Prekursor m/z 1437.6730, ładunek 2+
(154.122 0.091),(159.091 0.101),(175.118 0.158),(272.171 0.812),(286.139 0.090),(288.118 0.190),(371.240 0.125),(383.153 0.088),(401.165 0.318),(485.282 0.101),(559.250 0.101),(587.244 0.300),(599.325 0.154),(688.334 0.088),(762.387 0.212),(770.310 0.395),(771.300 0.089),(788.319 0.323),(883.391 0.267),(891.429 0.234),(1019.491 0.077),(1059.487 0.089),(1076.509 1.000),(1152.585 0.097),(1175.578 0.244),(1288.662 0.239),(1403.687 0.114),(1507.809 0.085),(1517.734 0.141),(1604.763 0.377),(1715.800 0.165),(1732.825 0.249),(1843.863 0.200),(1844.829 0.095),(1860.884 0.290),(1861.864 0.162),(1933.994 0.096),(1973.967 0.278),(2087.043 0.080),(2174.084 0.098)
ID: (+42.01)-ATADWNSLLQQSNDLVGQEYNNVPR
Probability: 90%
Formula: C123H188N36O44
Monoisotopic mass: 2873.3580 Da
Bonds covered: 22 of 24
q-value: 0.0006
Residues the ladder does not order: A1-A3
Assignments: y1 175.118; y2 272.171; y3 371.240; y4 485.282; y5 599.325; y6 762.387; y7 891.429; y8 1019.491; y9 1076.509; y10 1175.578; y11 1288.662; y12 1403.687; y13 1517.734; y14 1604.763; y15 1732.825; y16 1860.884; y17 1973.967; y18 2087.043; y19 2174.084; b3 286.139; b4 401.165; b5 587.244; b7 788.319; y9-17 1059.487; y15-17 1715.800; y16-17 1843.863; b4-18 383.153; b7-18 770.310; b7-17 771.300; b8-18 883.391; a5 559.250; int TAD 288.118; imm. W 159.091

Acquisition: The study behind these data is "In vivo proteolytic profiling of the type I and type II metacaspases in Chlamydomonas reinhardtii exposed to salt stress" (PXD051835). The specimen is from Chlamydomonas reinhardtii. Conditions of this sample: material: cells; extract: N-terminal peptides enriched by strong cation exchange; mix: wild type (light label) and metacaspase mutant (heavy label). Digested with trypsin. Fragment spectra were generated by HCD and measured on Q Exactive HF.